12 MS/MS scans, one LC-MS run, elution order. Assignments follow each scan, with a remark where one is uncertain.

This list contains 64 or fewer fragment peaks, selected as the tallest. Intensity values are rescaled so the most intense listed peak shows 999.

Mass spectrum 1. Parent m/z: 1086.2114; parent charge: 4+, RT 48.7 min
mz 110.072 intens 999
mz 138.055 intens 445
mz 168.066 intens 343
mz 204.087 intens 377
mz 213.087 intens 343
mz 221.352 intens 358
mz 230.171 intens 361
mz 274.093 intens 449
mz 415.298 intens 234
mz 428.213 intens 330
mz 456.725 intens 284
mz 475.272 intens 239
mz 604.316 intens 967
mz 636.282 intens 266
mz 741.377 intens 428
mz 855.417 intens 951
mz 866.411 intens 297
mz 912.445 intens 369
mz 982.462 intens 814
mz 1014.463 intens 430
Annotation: b3 = 475.272; b4 = 604.316; b5 = 741.377; b6 = 855.417; b6^2 = 428.213; b7 = 912.445; b7^2 = 456.725; b10^2 = 636.282; y17-98^2 = 1014.463; internal-PD = 213.087; immonium H = 110.072; cleaved tag = 230.171
Putative peptide: [TMT6plex]-TGSEHNGPM[Oxidation]DGQSGSETSPDPPK[TMT6plex]GSSQHTDS[Phospho]GEM[Oxidation]EVD
Conf.: unlikely
Other possibilities: [TMT6plex]-TGSEHNGPM[Oxidation]DGQSGSETSPDPPK[TMT6plex]GSS[Phospho]QHTDSGEM[Oxidation]EVD - unlikely; [TMT6plex]-TGSEHNGPM[Oxidation]DGQSGSETSPDPPK[TMT6plex]GS[Phospho]SQHTDSGEM[Oxidation]EVD - unlikely; [TMT6plex]-TGSEHNGPM[Oxidation]DGQSGSETSPDPPK[TMT6plex]GSSQHT[Phospho]DSGEM[Oxidation]EVD - unlikely
The site of the modification is ambiguous.

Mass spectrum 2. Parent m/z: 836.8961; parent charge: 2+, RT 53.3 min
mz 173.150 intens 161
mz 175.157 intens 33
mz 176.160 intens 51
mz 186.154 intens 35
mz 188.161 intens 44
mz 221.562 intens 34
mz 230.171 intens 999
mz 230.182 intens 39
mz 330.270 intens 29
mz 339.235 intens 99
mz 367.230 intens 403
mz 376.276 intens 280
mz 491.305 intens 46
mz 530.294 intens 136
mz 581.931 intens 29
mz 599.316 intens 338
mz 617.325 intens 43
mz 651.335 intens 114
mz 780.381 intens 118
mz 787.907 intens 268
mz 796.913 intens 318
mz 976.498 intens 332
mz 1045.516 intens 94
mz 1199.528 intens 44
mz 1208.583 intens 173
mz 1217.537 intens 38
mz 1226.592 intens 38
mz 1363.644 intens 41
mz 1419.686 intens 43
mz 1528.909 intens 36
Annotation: y1 = 376.276; y2 = 491.305; y3 = 651.335; y4 = 780.381; y6 = 976.498; b1 = 367.230; b2 = 530.294; y7-98 = 1045.516; y8-98 = 1208.583; b3-98 = 599.316; b8-98 = 1199.528; a1 = 339.235; parent-98^2 = 787.907; cleaved tag = 230.171
Putative peptide: [TMT6plex]-HYS[Phospho]PVEC[Carbamidomethyl]DK[TMT6plex]
Conf.: confident
Other possibilities: none
Share of listed intensity explained: 77%
Bond coverage: 7 of 8

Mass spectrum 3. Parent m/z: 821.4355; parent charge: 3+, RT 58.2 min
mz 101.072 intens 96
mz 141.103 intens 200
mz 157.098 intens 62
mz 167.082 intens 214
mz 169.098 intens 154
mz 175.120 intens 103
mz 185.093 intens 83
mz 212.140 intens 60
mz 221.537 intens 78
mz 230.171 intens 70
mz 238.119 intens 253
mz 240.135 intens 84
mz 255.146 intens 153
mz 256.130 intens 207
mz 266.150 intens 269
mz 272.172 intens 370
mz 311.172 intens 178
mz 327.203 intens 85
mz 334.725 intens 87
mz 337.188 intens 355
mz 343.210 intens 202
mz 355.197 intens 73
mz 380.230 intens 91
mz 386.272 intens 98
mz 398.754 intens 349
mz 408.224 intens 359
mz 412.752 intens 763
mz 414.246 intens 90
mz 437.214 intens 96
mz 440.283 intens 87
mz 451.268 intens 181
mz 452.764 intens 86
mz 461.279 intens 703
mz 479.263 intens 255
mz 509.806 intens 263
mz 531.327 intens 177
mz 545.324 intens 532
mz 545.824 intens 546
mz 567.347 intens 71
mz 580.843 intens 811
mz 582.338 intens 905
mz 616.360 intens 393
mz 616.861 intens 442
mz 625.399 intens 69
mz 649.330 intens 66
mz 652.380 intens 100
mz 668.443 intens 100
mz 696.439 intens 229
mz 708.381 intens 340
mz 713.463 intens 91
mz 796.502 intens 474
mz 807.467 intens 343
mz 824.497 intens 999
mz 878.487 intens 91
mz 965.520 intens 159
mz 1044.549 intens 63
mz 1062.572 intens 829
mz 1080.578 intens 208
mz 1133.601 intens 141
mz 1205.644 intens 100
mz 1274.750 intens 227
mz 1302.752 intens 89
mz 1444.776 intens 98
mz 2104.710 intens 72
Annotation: y1 = 175.120; y2 = 272.172; y3 = 343.210; y4 = 414.246; y6 = 582.338; b1 = 386.272; b4 = 625.399; b5 = 696.439; b6 = 824.497; b6^2 = 412.752; b7^2 = 461.279; b8^2 = 509.806; b9^2 = 545.324; b10^2 = 580.843; b11^2 = 616.360; b12 = 1302.752; y2-17 = 255.146; y8-98 = 708.381; y10-98 = 878.487; y11-98 = 965.520; y12-98 = 1062.572; y13-98 = 1133.601; b2-17 = 440.283; b6-17 = 807.467; b7-17^2 = 452.764; a5 = 668.443; a6 = 796.502; a12 = 1274.750; internal-AP-28 = 141.103; internal-VG = 157.098; internal-PS-18 = 167.082; internal-AP = 169.098; internal-PS = 185.093; internal-APS-18 = 238.119; internal-APA = 240.135; internal-APS = 256.130; internal-PPA = 266.150; internal-APAA = 311.172; internal-PPAA = 337.188; internal-PSAV = 355.197; internal-PPAAA = 408.224; internal-PPAAAA = 479.263; immonium Q = 101.072; cleaved tag = 230.171; b9^2 M+1 = 545.824; b11^2 M+1 = 616.861
Putative peptide: [TMT6plex]-RAPAAQPPAAAAPSAVGS[Phospho]PAAAPR
Conf.: confident
Other possibilities: none
Share of listed intensity explained: 87%
Bond coverage: 15 of 23

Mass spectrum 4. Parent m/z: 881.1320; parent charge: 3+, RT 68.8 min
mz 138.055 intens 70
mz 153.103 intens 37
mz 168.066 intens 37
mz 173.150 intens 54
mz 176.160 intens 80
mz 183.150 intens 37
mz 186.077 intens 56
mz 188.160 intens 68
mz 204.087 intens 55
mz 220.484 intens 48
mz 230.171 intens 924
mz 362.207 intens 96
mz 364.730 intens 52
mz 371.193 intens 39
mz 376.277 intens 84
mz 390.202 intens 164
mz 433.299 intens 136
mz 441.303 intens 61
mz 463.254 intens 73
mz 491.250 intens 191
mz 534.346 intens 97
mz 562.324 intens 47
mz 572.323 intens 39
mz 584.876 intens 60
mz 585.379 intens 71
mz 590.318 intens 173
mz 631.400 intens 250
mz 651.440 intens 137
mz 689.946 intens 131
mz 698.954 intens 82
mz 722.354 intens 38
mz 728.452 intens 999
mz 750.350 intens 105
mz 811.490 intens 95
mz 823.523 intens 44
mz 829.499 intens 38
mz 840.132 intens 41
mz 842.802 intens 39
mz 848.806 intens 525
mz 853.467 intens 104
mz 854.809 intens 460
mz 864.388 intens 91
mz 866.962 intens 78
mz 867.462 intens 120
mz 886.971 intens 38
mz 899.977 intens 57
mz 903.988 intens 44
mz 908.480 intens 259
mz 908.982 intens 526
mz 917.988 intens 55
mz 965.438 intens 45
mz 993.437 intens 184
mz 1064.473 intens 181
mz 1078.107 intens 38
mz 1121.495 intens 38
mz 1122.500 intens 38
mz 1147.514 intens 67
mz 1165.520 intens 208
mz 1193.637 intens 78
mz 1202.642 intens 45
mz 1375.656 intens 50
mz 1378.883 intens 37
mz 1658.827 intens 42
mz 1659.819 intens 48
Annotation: y1 = 376.277; y2 = 433.299; y3 = 534.346; y4 = 631.400; y5 = 728.452; y5^2 = 364.730; b1 = 390.202; b2 = 491.250; b3 = 590.318; b4 = 750.350; b5 = 864.388; b6 = 993.437; b7 = 1064.473; b8 = 1165.520; b10 = 1375.656; b11^2 = 866.962; y6-98 = 811.490; y7-98^2 = 584.876; y9-98 = 1378.883; y9-98^2 = 689.946; b8-18 = 1147.514; b12-98^2 = 908.480; a1 = 362.207; a2 = 463.254; a3 = 562.324; a4 = 722.354; a6 = 965.438; cleaved tag = 230.171; y7-98^2 M+1 = 585.379; b11^2 M+1 = 867.462; b12-98^2 M+1 = 908.982
Putative peptide: [TMT6plex]-C[Carbamidomethyl]TVC[Carbamidomethyl]NEATPIK[TMT6plex]T[Phospho]PPTGK[TMT6plex]
Conf.: confident
Other possibilities: none
Share of listed intensity explained: 68%
Bond coverage: 15 of 16

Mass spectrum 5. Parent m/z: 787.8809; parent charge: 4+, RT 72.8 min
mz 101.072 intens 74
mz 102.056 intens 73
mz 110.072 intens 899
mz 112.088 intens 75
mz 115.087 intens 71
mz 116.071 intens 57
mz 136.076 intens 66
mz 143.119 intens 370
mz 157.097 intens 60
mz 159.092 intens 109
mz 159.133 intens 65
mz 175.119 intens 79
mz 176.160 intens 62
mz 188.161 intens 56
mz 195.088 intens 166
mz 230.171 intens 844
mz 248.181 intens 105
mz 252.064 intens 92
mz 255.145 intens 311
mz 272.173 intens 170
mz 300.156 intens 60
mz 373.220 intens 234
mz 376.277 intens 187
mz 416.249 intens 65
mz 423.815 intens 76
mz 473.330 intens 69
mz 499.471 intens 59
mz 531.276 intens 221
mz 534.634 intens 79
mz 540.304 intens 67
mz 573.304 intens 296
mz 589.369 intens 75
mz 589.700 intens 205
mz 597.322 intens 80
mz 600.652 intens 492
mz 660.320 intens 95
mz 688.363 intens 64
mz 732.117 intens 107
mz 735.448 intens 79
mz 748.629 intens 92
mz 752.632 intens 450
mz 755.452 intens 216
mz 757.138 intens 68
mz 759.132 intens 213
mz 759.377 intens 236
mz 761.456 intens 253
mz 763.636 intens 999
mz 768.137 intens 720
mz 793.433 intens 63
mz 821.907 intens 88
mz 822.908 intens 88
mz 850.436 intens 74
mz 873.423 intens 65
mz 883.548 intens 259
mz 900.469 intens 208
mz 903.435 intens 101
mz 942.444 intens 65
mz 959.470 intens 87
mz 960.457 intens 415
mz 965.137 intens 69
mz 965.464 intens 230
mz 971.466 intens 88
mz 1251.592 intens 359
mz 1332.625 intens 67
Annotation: y1 = 175.119; y2 = 272.173; y3 = 373.220; y5 = 573.304; y6 = 759.377; y8 = 903.435; y9 = 960.457; y12 = 1251.592; y21^3 = 873.423; b1 = 416.249; b2 = 531.276; b3 = 660.320; b9^3 = 534.634; y2-17 = 255.145; y9-18 = 942.444; b10-17^2 = 850.436; b11-98^2 = 900.469; immonium E = 102.056; immonium H = 110.072; immonium R-17 = 112.088; immonium W = 159.092; cleaved tag = 230.171
Putative peptide: [TMT6plex]-WDETPK[TMT6plex]TERDT[Phospho]PGHGSGWAETPR
Conf.: possible
Other possibilities: [TMT6plex]-WDET[Phospho]PK[TMT6plex]TERDTPGHGSGWAETPR - possible
The site of the modification is ambiguous.

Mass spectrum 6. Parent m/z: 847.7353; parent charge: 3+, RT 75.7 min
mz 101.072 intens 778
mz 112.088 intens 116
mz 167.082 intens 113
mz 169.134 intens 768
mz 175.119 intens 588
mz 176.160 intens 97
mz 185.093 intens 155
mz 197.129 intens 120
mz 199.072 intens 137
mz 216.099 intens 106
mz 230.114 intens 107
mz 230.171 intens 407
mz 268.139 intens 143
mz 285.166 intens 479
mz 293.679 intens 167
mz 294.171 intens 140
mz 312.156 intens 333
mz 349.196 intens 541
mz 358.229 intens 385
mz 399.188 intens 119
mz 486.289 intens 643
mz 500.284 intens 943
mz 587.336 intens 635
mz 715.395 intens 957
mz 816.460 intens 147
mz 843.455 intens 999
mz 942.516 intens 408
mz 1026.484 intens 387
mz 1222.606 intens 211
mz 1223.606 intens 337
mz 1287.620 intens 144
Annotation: y1 = 175.119; y4 = 500.284; b1 = 358.229; b2 = 486.289; b3 = 587.336; b4 = 715.395; b5 = 843.455; b6 = 942.516; internal-SP-18 = 167.082; internal-PV-28 = 169.134; internal-SP = 185.093; internal-PV = 197.129; internal-QS = 216.099; internal-QT = 230.114; internal-PVD = 312.156; internal-SPVD = 399.188; immonium Q = 101.072; immonium R-17 = 112.088; cleaved tag = 230.171
Putative peptide: [TMT6plex]-QQTQQVQSPVDSATM[Oxidation]S[Phospho]PVER
Conf.: possible
Other possibilities: [TMT6plex]-QQTQQVQS[Phospho]PVDSATM[Oxidation]SPVER - unlikely; [TMT6plex]-QQTQQVQSPVDS[Phospho]ATM[Oxidation]SPVER - unlikely
The site of the modification is ambiguous.

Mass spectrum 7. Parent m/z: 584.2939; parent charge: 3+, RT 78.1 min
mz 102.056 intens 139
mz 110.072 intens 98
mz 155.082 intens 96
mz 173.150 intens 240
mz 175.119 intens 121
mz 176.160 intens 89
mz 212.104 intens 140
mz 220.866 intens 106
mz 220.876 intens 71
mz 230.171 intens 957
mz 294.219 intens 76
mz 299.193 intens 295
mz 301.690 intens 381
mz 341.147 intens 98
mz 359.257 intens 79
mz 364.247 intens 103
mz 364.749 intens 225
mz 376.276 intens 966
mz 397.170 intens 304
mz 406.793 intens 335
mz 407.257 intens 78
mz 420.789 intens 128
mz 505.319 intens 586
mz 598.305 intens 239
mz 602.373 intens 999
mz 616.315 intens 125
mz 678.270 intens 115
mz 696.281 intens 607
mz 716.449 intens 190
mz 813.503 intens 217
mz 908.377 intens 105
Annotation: y1 = 376.276; y2 = 505.319; y3 = 602.373; y3^2 = 301.690; b1 = 397.170; b4 = 696.281; b4-98 = 598.305; b4-18 = 678.270; internal-PG = 155.082; internal-PGG = 212.104; internal-PGGE = 341.147; immonium E = 102.056; cleaved tag = 230.171
Putative peptide: [TMT6plex]-S[Phospho]PSDPGGELPEK[TMT6plex]
Conf.: probable
Other possibilities: none
Share of listed intensity explained: 68%
Bond coverage: 5 of 11

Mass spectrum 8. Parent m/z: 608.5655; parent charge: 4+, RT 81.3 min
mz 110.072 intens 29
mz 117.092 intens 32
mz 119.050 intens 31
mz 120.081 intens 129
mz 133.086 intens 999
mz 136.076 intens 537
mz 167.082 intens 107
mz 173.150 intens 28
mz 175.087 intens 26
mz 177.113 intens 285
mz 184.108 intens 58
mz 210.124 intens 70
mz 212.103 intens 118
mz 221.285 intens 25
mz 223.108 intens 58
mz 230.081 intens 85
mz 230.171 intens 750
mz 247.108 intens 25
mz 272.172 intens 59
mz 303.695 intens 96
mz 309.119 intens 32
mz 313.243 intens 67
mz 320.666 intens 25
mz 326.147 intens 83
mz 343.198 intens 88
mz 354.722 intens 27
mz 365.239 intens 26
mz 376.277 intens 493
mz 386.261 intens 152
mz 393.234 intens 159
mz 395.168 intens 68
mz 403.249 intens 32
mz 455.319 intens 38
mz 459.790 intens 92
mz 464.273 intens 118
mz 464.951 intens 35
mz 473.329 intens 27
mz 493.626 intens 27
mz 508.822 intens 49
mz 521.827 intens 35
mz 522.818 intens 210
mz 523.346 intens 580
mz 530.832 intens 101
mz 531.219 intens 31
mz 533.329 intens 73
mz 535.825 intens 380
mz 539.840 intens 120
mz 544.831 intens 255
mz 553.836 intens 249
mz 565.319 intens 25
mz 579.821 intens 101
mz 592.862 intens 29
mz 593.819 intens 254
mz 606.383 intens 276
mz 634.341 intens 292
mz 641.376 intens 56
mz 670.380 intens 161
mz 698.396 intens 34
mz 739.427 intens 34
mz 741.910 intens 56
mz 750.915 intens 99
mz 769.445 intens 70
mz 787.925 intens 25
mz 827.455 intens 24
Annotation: y1 = 376.277; y2 = 523.346; y3 = 670.380; b1 = 393.234; b2 = 464.273; b3 = 565.319; b6^2 = 593.819; y3-64 = 606.383; y4-64 = 769.445; b4-98 = 634.341; b6-98^2 = 544.831; b10-98^2 = 750.915; a1 = 365.239; internal-PNN = 326.147; immonium F = 120.081; immonium Y = 136.076; cleaved tag = 230.171
Putative peptide: [TMT6plex]-YATS[Phospho]PK[TMT6plex]PNNSYM[Oxidation]FK[TMT6plex]
Conf.: probable
Other possibilities: none
Share of listed intensity explained: 49%
Bond coverage: 7 of 13

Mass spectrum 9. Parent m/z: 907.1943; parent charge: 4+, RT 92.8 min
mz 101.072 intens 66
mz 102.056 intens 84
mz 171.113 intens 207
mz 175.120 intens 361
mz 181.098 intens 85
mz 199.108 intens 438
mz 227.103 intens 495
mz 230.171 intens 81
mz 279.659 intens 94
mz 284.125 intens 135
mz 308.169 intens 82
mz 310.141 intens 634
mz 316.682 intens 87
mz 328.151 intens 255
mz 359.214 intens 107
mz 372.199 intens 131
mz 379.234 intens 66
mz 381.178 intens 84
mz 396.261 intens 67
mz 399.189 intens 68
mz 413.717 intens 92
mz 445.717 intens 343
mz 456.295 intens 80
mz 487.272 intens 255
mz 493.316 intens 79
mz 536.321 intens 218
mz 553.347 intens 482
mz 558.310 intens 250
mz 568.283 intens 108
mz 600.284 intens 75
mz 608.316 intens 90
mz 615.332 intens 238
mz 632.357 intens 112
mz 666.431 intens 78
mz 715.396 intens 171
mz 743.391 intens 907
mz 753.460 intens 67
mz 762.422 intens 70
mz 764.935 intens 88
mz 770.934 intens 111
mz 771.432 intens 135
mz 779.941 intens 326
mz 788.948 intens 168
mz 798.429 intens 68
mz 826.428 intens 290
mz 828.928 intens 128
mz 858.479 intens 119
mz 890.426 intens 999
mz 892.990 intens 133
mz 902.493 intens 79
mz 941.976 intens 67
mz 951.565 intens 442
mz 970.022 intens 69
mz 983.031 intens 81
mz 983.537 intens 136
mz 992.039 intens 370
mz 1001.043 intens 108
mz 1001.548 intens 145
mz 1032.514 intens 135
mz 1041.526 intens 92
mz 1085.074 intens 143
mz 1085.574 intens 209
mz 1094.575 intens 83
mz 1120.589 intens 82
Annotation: y1 = 175.120; y4 = 456.295; y5 = 553.347; y6 = 666.431; y7 = 753.460; y9 = 951.565; y15^2 = 828.928; y17^2 = 941.976; b1 = 359.214; b2 = 487.272; b3 = 558.310; b4 = 615.332; b5 = 743.391; b6 = 890.426; y5-17 = 536.321; y15-98^2 = 779.941; y17-98^2 = 892.990; y19-98^2 = 992.039; y19-17^2 = 1032.514; y21-98^2 = 1085.074; y22-98^2 = 1120.589; b6-64 = 826.428; a5 = 715.396; internal-PT-28 = 171.113; internal-PT-18 = 181.098; internal-PT = 199.108; internal-PE = 227.103; internal-GEP = 284.125; internal-PET-18 = 310.141; internal-PET = 328.151; internal-PPLA = 379.234; internal-PETA = 399.189; immonium Q = 101.072; immonium E = 102.056; cleaved tag = 230.171; y21-98^2 M+1 = 1085.574
Putative peptide: [TMT6plex]-EQAGQM[Oxidation]PETAAGEPTPEPPRTSS[Phospho]PTSLPPLAR
Conf.: likely
Other possibilities: [TMT6plex]-EQAGQM[Oxidation]PETAAGEPTPEPPRTS[Phospho]SPTSLPPLAR - unlikely; [TMT6plex]-EQAGQM[Oxidation]PETAAGEPTPEPPRT[Phospho]SSPTSLPPLAR - unlikely
The site of the modification is ambiguous.

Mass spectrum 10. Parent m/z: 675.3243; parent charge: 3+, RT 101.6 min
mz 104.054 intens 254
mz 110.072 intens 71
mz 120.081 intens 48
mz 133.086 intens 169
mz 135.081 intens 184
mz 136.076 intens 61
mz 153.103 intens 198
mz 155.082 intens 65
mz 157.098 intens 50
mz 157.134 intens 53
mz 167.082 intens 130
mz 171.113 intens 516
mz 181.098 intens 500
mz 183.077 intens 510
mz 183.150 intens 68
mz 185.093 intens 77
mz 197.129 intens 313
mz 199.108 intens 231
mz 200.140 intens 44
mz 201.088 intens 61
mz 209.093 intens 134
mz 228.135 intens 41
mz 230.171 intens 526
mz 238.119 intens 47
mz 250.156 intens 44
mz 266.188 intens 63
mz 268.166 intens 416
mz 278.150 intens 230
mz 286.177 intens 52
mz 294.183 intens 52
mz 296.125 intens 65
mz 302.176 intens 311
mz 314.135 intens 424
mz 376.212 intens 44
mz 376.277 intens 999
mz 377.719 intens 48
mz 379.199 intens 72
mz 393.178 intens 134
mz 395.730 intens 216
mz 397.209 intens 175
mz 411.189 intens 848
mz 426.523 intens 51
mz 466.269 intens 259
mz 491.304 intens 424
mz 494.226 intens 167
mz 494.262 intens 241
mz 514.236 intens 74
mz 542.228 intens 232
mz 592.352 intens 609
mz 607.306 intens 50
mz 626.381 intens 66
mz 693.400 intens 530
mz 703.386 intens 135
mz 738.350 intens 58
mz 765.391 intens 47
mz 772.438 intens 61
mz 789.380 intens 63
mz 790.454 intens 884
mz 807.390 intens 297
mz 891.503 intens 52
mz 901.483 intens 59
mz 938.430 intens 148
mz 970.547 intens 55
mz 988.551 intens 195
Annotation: y1 = 376.277; y2 = 491.304; y3 = 592.352; y4 = 693.400; y5 = 790.454; y5^2 = 395.730; y6 = 891.503; y7 = 988.551; y12^2 = 765.391; b2 = 201.088; y5-18 = 772.438; y7-18 = 970.547; b2-18 = 183.077; b4-98 = 397.209; b5-98 = 494.262; b8-98 = 807.390; b9-98 = 938.430; a3 = 286.177; internal-PT-28 = 171.113; internal-PT-18 = 181.098; internal-PT = 199.108; internal-PTD-18 = 296.125; internal-PTD = 314.135; internal-PPTD = 411.189; internal-PPTDM = 542.228; immonium M = 104.054; cleaved tag = 230.171
Putative peptide: [Acetyl]-SALT[Phospho]PPTDMPTPTTDK[TMT6plex]
Conf.: probable
Other possibilities: none
Share of listed intensity explained: 69%
Bond coverage: 9 of 15

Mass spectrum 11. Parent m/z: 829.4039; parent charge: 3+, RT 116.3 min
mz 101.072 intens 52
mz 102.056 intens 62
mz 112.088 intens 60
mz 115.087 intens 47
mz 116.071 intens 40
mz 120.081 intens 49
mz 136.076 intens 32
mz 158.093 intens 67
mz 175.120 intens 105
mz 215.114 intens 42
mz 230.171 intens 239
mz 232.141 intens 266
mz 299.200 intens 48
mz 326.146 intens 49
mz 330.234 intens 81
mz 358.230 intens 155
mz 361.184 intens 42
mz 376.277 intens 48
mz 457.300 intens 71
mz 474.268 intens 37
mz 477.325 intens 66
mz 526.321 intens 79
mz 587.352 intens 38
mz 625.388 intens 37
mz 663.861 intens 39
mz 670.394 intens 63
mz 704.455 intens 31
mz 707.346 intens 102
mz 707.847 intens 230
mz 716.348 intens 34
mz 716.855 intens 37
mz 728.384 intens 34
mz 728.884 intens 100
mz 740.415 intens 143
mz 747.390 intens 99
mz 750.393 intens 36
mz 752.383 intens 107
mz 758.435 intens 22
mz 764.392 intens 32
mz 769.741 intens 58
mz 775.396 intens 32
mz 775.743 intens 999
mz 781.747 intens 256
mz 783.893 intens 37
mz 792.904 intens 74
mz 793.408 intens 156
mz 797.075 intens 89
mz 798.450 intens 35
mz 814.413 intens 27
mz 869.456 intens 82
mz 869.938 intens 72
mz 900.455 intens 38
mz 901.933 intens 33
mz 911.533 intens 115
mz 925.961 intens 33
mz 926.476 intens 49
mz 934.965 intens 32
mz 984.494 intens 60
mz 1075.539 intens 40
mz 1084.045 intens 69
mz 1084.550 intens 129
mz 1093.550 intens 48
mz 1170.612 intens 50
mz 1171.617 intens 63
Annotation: y1 = 175.120; y2 = 232.141; y3 = 361.184; y4 = 474.268; y5 = 587.352; b1 = 358.230; b2 = 457.300; y1-17 = 158.093; y2-17 = 215.114; y6-64 = 670.394; y7-64 = 798.450; y8-64 = 911.533; y11-64 = 1170.612; b3-98 = 526.321; b4-98 = 625.388; b5-98 = 740.415; b6-98 = 869.456; b11-98^2 = 707.346; a1 = 330.234; immonium Q = 101.072; immonium E = 102.056; immonium R-17 = 112.088; cleaved tag = 230.171; y11-64 M+1 = 1171.617
Putative peptide: [TMT6plex]-QVS[Phospho]VDEERSGDIQM[Oxidation]LLEGR
Conf.: probable
Other possibilities: none
Share of listed intensity explained: 37%
Bond coverage: 7 of 18

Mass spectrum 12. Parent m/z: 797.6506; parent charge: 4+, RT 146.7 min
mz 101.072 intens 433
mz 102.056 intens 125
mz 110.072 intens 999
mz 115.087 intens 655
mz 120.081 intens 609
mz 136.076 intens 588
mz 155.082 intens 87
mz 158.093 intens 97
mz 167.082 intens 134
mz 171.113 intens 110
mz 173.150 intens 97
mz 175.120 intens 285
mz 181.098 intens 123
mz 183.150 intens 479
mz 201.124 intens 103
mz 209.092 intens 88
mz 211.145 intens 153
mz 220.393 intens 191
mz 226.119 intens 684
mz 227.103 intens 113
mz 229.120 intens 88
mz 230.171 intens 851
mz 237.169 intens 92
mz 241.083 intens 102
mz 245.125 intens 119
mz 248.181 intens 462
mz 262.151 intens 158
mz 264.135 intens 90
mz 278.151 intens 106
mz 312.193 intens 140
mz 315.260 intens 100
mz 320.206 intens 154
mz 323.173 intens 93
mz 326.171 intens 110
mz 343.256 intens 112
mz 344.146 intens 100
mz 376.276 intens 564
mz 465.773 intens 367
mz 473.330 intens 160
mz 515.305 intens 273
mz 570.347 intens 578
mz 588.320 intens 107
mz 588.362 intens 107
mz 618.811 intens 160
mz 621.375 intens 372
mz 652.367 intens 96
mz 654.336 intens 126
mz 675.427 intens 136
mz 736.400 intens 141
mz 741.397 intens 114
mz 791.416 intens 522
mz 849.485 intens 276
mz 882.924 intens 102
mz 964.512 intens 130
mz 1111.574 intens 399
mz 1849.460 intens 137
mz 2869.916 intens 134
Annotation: y1 = 175.120; y2 = 262.151; y5 = 621.375; y6 = 736.400; y7 = 849.485; y8 = 964.512; y9 = 1111.574; b1 = 343.256; b16^2 = 882.924; y1-17 = 158.093; y2-17 = 245.125; b4-98 = 570.347; b10-18^2 = 618.811; b13-98^2 = 741.397; a1 = 315.260; a3 = 473.330; internal-TPI = 312.193; internal-PID = 326.171; internal-DLD = 344.146; immonium Q = 101.072; immonium H = 110.072; immonium F = 120.081; cleaved tag = 230.171
Putative peptide: [TMT6plex]-LSAS[Phospho]PPGHPTPIDGGASPQFDLDVFISR
Conf.: likely
Other possibilities: [TMT6plex]-LS[Phospho]ASPPGHPTPIDGGASPQFDLDVFISR - unlikely
The site of the modification is ambiguous.

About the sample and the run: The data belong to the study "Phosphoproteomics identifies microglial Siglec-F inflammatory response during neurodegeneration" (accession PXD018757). This one is from Mus musculus. Sample details: method: TMT labelled, phosphopeptide enrichment, LC-MS/MS. Protein digestion was performed with trypsin. The data were collected using HCD fragmentation.